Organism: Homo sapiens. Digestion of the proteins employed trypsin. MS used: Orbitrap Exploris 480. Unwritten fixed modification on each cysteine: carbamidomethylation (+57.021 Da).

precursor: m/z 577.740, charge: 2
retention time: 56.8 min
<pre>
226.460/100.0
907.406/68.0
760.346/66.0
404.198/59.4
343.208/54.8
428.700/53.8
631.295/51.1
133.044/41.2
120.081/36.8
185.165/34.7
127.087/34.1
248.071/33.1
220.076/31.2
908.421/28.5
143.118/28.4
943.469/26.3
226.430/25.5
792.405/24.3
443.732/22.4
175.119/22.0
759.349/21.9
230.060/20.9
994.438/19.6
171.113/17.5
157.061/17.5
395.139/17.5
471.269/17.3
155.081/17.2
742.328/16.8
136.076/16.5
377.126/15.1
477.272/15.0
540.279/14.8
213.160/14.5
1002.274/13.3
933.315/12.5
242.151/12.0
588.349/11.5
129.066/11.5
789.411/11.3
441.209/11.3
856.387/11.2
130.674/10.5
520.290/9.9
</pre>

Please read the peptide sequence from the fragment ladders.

Precursor m/z 577.740 at 2+ works out to 1153.465 Da neutral mass.

y ions, from the C-terminus, starting at water plus a proton (19.018):
y1 175.119: +156.101 = R
y3 343.208: +168.089 = a gap, perhaps A + P
y4 471.269: +128.061 = Q
y5 631.295: +160.026 = C(+57.02)
y6 760.346: +129.051 = E
y7 907.406: +147.060 = F
y8 994.438: +87.032 = S
Taking the last y ion from MH+ leaves 160.03 = C(+57.02)

For the b series, read from the N-terminus and start from a proton (1.007):
b2 248.071: +247.064 = a gap, perhaps C(+57.02) + S
b3 395.139: +147.068 = F

That gives CSFECQ{168.089}R; these steps do not settle the rest.

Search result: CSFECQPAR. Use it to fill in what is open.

The gap of 168.089 is PA, calculated 168.090.
The whole peptide comes to 1153.464 Da, against 1153.465 measured.

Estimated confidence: confident, 99%
Fragment matches: 907.406: y7, 760.346: y6, 343.208: y3, 631.295: y5, 133.044: a1, 120.081: imm(F), 248.071: b2, 220.076: a2, 175.119: y1, 230.060: b2-H2O, 994.438: y8, 395.139: b3, 471.269: y4, 742.328: y6-H2O, 377.126: b3-H2O